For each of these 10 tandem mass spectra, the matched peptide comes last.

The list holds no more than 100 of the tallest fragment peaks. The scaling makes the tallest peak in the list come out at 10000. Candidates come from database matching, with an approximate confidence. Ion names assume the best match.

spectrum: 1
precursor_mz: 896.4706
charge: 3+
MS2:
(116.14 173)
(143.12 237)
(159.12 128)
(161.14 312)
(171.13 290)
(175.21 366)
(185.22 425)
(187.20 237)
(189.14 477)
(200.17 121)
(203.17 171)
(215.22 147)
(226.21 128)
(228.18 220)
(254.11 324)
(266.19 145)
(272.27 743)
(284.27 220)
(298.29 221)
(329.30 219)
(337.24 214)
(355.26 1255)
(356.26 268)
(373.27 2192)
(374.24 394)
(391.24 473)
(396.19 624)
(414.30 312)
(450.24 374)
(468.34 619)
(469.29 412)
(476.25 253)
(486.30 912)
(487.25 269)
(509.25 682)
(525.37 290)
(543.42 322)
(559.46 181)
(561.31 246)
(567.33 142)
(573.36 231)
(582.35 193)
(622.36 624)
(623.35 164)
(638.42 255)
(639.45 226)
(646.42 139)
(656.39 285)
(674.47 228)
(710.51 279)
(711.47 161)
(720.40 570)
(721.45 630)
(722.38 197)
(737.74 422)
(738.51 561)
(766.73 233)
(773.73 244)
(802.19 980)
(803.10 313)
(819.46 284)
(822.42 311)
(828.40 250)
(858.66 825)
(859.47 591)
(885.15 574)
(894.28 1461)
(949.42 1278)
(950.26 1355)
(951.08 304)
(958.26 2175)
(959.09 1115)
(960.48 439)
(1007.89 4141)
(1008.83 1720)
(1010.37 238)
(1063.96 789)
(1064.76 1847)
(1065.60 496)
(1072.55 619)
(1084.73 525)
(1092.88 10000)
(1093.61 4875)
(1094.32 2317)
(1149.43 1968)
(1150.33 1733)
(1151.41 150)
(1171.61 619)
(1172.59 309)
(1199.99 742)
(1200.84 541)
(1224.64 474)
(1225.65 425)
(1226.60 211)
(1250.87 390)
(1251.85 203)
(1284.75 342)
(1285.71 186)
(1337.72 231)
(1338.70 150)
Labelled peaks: y1 +R 175.21 | y4 +AC[+125.0477]V 573.36 | y5 +F 720.40 | y6 +V 819.46 | y9 +YQN 1224.64 | y10 +L 1337.72 | y13^2+ +GAH 802.19 | y14^2+ +L 858.66 | y15^2+ +A 894.28 | y16^2+ +Q 958.26 | y17^2+ +V 1007.89 | y19^2+ +GL 1092.88 | y20^2+ +I 1149.43 | b2 +ST 189.14 | b4 +TT 391.24 | b6 +IG 561.31 | b7 +L 674.47 | b21^2+ 1093.61 | b2-18 171.13 | b4-18 373.27 | b5-18 486.30 | b7-18 656.39 | a2 161.14 | y16-17^2+ or y16-18^2+ 949.42 | b4-18 M+1 374.24 | b5-18 M+1 487.25 | y9 M+1 1225.65 | y10 M+1 1338.70
Peptide call: STTTIGLVQALGAHLYQNVFAC[+125.0477]VR
Est. probability: 90%
Alternatives: none in contention

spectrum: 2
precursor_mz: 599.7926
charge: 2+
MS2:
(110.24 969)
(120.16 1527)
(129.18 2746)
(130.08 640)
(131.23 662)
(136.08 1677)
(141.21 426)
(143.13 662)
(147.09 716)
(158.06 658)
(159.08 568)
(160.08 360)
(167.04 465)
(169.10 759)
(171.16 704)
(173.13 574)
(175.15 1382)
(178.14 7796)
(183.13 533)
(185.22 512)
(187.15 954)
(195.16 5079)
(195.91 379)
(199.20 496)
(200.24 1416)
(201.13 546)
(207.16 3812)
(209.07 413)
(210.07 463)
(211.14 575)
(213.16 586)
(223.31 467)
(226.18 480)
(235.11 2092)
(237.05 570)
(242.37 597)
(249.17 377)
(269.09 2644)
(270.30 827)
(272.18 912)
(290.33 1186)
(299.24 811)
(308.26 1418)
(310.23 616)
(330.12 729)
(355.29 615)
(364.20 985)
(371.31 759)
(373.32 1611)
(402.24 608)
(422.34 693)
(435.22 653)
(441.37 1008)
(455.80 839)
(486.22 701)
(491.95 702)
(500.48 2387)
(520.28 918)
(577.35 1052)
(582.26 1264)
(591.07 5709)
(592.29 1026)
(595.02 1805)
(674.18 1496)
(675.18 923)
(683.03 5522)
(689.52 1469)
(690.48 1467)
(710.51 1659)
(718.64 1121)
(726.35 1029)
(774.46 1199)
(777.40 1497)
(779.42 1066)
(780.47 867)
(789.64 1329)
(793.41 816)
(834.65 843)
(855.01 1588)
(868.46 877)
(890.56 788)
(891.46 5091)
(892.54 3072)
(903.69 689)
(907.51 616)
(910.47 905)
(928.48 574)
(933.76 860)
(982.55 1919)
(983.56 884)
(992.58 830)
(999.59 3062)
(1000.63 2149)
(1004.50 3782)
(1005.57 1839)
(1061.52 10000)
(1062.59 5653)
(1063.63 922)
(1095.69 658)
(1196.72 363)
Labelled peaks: y1 +R 175.15 | y3 +IN 402.24 | y5 +C[+125.0477]F 777.40 | y6 +N 891.46 | y7 +I 1004.50 | y8 +G 1061.52 | b2 +HG 195.16 | b3 +I 308.26 | b4 +N 422.34 | b7 +C[+125.0477]FI 910.47 | y1-17 158.06 | y2-17 272.18 | b6-18 779.42 | a2 167.04 | precursor-18^2+ 591.07 | F immonium 120.16 | y6 M+1 892.54 | y7 M+1 1005.57 | y8 M+1 1062.59
Peptide call: HGINC[+125.0477]FINR
Est. probability: 90%
Alternatives: none in contention

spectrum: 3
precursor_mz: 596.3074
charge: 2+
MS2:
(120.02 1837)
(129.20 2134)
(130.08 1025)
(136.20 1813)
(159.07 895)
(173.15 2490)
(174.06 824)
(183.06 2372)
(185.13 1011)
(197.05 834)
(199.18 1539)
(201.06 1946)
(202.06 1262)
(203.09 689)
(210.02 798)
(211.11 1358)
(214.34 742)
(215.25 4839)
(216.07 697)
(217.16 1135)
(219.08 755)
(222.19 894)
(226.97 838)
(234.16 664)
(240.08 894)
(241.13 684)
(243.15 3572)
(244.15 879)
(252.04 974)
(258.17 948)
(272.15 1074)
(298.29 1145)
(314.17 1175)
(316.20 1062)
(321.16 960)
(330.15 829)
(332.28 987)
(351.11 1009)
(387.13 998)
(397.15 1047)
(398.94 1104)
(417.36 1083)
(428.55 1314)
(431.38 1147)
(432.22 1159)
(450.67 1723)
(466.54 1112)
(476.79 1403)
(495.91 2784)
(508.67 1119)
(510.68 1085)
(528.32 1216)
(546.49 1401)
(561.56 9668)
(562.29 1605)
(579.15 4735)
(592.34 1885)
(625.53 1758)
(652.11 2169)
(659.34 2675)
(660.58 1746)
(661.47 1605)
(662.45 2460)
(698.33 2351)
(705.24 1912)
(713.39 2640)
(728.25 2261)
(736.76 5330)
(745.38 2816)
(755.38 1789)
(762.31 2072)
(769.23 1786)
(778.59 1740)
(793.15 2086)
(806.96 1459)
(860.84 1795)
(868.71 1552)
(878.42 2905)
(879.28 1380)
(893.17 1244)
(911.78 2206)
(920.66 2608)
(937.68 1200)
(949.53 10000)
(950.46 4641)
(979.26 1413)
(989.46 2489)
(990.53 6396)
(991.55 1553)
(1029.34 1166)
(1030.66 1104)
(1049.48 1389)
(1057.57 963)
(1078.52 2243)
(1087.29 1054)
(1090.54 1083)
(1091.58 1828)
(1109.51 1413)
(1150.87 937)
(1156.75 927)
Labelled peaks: y4 432.22 | y7 +AC[+125.0477]F 878.42 | y8 +A 949.53 | y9 +E 1078.52 | b2 +IE 243.15 | b3 +A 314.17 | y5-17 562.29 | a2 215.25 | F immonium 120.02 | y7 M+1 879.28 | y8 M+1 950.46
Peptide call: IEAAC[+125.0477]FATIK
Est. probability: 90%
Alternatives: none in contention

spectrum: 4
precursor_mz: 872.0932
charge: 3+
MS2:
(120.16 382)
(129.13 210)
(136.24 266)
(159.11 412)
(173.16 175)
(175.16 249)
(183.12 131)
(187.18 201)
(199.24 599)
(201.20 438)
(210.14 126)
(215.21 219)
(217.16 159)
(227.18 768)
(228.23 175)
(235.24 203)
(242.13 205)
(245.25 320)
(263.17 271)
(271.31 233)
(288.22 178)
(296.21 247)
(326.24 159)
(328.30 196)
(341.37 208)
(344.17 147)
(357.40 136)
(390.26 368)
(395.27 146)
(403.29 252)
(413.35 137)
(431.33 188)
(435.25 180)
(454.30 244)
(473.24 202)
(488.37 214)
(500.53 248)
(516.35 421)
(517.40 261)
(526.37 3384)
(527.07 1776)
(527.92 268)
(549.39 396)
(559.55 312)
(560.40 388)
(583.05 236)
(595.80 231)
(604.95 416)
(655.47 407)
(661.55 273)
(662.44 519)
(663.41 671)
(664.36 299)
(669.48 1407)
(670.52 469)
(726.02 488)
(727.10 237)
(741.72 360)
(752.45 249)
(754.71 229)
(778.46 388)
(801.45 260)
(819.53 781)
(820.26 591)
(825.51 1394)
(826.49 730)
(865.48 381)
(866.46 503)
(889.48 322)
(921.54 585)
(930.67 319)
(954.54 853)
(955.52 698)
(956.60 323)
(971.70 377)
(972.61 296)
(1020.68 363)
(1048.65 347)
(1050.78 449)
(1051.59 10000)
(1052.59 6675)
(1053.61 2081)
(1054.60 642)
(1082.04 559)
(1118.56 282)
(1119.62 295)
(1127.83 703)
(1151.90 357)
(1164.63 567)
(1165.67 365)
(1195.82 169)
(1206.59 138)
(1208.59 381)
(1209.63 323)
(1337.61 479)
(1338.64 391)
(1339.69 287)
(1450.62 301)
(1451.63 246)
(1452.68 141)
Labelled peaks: y1 +R 175.16 | y2 +I 288.22 | y3 +F 435.25 | y4 +N 549.39 | y5 +L 662.44 | y6 +Y 825.51 | y7 +E 954.54 | y8 +P 1051.59 | y8^2+ 526.37 | y9 +I 1164.63 | b3 +RVF 403.29 | b4 +I 516.35 | b5 +M[+15.9949] 663.41 | b6 +D 778.46 | b7 +S 865.48 | b9 +C[+125.0477]D 1208.59 | b10 +E 1337.61 | b10^2+ 669.48 | b11 +L 1450.62 | b11^2+ 726.02 | F immonium 120.16 | b5 M+1 664.36 | y6 M+1 826.49 | y8 M+1 1052.59 | y9 M+1 1165.67 | b9 M+1 1209.63 | b10 M+1 1338.64 | b11 M+1 1451.63
Peptide call: RVFIM[+15.9949]DSC[+125.0477]DELIPEYLNFIR
Est. probability: 90%
Alternatives: none in contention

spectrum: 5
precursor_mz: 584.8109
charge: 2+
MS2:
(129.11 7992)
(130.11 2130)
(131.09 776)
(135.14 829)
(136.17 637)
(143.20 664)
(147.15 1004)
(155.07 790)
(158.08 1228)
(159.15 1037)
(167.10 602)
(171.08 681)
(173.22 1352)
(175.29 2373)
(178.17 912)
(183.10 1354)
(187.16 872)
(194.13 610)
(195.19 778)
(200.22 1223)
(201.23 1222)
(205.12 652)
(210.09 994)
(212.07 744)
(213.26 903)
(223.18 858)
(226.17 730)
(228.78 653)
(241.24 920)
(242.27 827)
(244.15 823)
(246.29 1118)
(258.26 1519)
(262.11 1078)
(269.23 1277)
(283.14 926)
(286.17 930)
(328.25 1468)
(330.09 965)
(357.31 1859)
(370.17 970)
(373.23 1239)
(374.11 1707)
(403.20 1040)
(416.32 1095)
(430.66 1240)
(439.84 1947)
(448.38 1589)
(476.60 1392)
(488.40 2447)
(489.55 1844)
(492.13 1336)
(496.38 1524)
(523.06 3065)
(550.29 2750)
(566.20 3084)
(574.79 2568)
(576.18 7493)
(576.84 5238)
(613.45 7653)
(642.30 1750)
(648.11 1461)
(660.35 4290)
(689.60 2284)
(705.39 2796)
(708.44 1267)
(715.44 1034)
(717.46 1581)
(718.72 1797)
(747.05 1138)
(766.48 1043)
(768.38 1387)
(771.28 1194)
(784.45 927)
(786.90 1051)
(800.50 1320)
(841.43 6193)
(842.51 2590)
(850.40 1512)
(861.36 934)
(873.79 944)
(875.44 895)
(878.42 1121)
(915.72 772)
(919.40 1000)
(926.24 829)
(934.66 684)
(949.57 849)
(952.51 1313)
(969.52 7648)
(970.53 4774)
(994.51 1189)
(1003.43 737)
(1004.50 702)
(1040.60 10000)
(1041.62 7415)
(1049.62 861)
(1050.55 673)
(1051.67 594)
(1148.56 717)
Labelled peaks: y1 +R 175.29 | y3 +VE 403.20 | y5 +PI 613.45 | y6 +C[+125.0477] 841.43 | y7 +Q 969.52 | y8 +A 1040.60 | b2 +KA 200.22 | b3 +Q 328.25 | b6 +C[+125.0477]PI 766.48 | b8 +VE 994.51 | y2-18 286.17 | y7-17 952.51 | b2-17 183.10 | precursor-18^2+ 576.18 | y6 M+1 842.51 | y7 M+1 970.53 | y8 M+1 1041.62
Peptide call: KAQC[+125.0477]PIVER
Est. probability: 90%
Alternatives: none in contention

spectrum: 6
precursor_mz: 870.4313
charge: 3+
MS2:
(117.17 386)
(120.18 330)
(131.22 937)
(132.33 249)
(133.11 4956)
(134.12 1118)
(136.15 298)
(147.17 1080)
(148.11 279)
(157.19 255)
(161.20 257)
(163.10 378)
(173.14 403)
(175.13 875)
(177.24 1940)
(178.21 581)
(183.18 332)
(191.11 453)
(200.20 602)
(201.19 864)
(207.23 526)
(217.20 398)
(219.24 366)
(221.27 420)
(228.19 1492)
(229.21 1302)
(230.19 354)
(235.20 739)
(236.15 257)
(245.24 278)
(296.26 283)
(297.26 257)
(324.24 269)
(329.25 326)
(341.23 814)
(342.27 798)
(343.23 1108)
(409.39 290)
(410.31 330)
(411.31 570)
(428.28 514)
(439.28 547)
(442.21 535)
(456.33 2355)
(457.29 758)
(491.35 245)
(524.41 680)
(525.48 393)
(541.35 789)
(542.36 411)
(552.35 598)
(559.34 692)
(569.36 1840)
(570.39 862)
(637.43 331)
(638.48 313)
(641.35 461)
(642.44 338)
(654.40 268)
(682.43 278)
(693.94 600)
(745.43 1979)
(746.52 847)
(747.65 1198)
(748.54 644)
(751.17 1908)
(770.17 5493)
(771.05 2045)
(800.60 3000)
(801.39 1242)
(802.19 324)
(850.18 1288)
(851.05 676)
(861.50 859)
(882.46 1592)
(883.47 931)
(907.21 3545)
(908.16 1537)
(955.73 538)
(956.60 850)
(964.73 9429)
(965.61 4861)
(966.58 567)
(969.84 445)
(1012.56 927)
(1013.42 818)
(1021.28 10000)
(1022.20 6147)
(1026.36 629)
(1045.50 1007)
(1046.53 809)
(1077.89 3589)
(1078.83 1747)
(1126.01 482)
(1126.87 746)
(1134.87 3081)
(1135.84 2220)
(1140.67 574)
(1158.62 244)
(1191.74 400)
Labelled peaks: y1 +R 175.13 | y5 559.34 | y7 +GE 745.43 | y8 +H 882.46 | y9 +Y 1045.50 | y10 +L 1158.62 | y11^2+ +C[+125.0477] 693.94 | y12^2+ +N 751.17 | y13^2+ +V 800.60 | y14^2+ +V 850.18 | y15^2+ +N 907.21 | y16^2+ +D 964.73 | y17^2+ +L 1021.28 | y18^2+ +L 1077.89 | y19^2+ +N 1134.87 | b4 456.33 | b5 +L 569.36 | b6 +L 682.43 | y1-18 157.19 | y10-18 1140.67 | b3-18 324.24 | b4-17 439.28 | b5-17 552.35 | a2 201.19 | Y immonium 136.15 | b4 M+1 457.29 | b5 M+1 570.39 | y7 M+1 746.52 | y8 M+1 883.47 | y9 M+1 1046.53
Peptide call: LDINLLDNVVNC[+125.0477]LYHGEGAQQR
Est. probability: 90%
Alternatives: none in contention

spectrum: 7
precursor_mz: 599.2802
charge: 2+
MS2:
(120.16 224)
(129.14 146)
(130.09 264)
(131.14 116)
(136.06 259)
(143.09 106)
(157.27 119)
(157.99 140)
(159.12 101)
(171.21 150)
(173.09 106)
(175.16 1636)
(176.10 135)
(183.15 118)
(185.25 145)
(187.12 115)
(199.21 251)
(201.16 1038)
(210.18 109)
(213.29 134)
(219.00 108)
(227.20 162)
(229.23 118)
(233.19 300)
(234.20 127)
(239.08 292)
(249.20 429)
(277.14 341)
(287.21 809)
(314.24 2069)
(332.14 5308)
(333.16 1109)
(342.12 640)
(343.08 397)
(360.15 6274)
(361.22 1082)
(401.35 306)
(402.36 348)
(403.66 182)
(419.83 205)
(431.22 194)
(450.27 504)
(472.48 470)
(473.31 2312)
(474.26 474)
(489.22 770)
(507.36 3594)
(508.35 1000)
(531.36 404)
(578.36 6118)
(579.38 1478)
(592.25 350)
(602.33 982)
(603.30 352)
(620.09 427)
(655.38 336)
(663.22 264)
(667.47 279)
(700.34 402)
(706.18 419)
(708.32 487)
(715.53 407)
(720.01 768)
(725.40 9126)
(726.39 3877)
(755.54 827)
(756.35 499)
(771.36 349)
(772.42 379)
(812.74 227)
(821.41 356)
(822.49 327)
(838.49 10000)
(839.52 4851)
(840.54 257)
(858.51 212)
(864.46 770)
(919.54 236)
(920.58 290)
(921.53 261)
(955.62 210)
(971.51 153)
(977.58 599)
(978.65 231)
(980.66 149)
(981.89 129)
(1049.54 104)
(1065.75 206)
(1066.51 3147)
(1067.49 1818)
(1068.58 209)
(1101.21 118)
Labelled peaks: y1 +R 175.16 | y3 +FQ 450.27 | y4 +G 507.36 | y5 +A 578.36 | y6 +F 725.40 | y7 +L 838.49 | y7^2+ 419.83 | y8 +C[+125.0477] 1066.51 | b2 +MC[+125.0477] 360.15 | b3 +L 473.31 | y6-17 708.32 | y7-17 821.41 | b2-18 342.12 | b4-18 602.33 | a2 332.14 | F immonium 120.16 | b2 M+1 361.22 | b3 M+1 474.26 | y4 M+1 508.35 | y5 M+1 579.38 | b4-18 M+1 603.30 | y6 M+1 726.39 | y7 M+1 839.52 | y8 M+1 1067.49
Peptide call: MC[+125.0477]LFAGFQR
Est. probability: 90%
Alternatives: none in contention

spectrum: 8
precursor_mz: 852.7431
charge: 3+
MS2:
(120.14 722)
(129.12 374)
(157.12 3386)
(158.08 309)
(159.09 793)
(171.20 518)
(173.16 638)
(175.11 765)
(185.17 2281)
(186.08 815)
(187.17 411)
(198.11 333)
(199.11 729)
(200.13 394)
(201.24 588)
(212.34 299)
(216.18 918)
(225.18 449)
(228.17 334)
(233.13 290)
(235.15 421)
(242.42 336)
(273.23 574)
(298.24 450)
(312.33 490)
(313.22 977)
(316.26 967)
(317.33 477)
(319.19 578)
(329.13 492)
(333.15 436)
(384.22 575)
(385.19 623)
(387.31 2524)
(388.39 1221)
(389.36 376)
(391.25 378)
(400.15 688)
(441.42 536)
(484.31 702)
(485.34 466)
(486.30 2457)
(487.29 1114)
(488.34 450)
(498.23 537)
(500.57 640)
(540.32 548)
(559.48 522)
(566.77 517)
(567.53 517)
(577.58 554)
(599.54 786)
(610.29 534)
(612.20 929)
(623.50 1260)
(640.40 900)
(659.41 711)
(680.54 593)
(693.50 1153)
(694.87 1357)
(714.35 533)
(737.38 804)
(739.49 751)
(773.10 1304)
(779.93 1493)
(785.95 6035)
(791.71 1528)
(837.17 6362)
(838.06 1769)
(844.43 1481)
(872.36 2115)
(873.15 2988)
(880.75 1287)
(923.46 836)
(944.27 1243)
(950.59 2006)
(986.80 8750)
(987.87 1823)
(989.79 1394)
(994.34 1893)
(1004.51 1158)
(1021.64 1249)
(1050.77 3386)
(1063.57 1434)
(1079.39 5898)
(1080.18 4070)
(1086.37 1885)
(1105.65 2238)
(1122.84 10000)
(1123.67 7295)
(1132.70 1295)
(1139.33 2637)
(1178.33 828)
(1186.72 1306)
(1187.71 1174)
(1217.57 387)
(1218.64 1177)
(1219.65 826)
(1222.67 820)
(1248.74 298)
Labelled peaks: y1 +R 175.11 | y5 640.40 | y12^2+ 737.38 | y13^2+ +A 773.10 | y15^2+ +GA 837.17 | y16^2+ +A 872.36 | y17^2+ +C[+125.0477] 986.80 | y18^2+ +Q 1050.77 | y19^2+ +G 1079.39 | y20^2+ +S 1122.84 | y21^2+ +Q 1186.72 | y21^3+ 791.71 | b2 +AL 185.17 | b3 +Q 313.22 | b4 +S 400.15 | b9-18 923.46 | a2 or y1-18 157.12 | F immonium 120.14
Peptide call: ALQSGQC[+125.0477]AGAALDVFTEEPPRDR
Est. probability: 90%
Alternatives: none in contention

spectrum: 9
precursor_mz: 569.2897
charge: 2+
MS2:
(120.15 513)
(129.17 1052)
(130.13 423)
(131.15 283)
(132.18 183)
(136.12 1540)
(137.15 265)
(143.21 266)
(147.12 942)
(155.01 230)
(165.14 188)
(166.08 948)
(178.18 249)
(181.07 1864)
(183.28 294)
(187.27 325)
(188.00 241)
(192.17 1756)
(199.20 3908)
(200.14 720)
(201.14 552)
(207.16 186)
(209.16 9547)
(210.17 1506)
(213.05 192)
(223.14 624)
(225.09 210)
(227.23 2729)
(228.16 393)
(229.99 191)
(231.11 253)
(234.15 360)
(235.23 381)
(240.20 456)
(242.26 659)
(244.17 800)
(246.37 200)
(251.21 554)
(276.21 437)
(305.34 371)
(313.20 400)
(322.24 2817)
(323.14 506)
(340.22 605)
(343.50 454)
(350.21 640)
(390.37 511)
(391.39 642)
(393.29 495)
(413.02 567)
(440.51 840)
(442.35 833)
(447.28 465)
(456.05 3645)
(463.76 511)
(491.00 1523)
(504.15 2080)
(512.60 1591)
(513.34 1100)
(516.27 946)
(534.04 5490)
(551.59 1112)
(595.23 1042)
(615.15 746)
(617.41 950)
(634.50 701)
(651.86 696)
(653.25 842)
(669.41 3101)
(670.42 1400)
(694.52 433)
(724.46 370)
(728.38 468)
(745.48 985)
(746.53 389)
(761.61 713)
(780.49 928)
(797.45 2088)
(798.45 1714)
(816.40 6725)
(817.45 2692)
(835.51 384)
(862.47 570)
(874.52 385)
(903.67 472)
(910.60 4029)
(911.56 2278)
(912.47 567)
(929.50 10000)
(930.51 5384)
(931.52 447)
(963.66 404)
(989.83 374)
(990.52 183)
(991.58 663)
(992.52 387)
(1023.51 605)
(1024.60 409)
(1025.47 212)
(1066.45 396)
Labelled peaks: y1 +K 147.12 | y2 +E 276.21 | y3 +C[+125.0477] 504.15 | y5 +QL 745.48 | y6 +A 816.40 | y7 +I 929.50 | y8^2+ +H 534.04 | b2 +AH 209.16 | b3 +I 322.24 | b4 +A 393.29 | b6 +QL 634.50 | b7 +C[+125.0477] 862.47 | b8 +E 991.58 | y1-18 129.17 | y5-17 728.38 | a2 181.07 | y4 or b6-17 617.41 | y5 M+1 746.53 | y6 M+1 817.45 | y7 M+1 930.51 | b8 M+1 992.52
Peptide call: AHIAQLC[+125.0477]EK
Est. probability: 90%
Alternatives: none in contention

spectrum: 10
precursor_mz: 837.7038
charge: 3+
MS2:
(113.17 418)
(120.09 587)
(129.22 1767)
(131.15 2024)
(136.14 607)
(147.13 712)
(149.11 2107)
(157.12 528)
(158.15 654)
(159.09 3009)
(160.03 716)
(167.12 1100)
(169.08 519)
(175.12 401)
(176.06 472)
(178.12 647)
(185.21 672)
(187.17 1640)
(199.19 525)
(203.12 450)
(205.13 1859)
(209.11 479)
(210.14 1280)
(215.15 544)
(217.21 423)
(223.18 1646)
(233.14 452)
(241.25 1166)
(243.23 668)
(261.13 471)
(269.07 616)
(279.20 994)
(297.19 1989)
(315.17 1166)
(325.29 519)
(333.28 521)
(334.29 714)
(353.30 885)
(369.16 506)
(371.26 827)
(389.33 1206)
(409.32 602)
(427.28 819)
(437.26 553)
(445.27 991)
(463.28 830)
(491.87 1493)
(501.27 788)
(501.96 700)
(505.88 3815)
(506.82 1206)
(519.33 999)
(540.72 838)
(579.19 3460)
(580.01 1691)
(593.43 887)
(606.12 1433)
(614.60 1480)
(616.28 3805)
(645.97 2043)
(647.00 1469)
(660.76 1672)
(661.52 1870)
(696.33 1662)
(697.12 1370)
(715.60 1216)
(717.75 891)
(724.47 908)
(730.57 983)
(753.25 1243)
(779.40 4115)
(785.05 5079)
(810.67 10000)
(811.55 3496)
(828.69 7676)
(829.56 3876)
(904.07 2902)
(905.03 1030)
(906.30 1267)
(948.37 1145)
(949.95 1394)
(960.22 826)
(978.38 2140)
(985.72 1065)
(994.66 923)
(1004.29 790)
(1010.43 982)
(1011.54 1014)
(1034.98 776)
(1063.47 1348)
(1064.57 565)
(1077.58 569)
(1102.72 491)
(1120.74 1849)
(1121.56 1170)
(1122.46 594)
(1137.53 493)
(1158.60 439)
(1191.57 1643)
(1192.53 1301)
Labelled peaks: y1 +R 175.12 | y3 +AS 333.28 | y3^2+ 167.12 | y5 +GE 519.33 | y6 +P 616.28 | y7 +Y 779.40 | y10 +GQV 1063.47 | y11 +G 1120.74 | y12 +A 1191.57 | b6^2+ 437.26 | b7 +H 1010.43 | b7^2+ 505.88 | b8^2+ +F 579.19 | b9^2+ +Y 660.76 | b10^2+ +A 696.33 | b12^2+ +GG 753.25 | b15^2+ +QVY 948.37 | y1-18 157.12 | y3-18 315.17 | y4-17 445.27 | y5-18 501.27 | b3-18 369.16 | F immonium 120.09 | Y immonium 136.14 | y10 M+1 1064.57 | y11 M+1 1121.56 | y12 M+1 1192.53
Peptide call: TREEEC[+125.0477]HFYAGGQVYPGEASR
Est. probability: 90%
Alternatives: none in contention

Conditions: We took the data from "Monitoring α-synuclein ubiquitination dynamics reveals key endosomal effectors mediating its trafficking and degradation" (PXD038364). The sample comes from Homo sapiens. The proteins underwent trypsin digestion. Fragment m/z values are accurate only to about 0.5.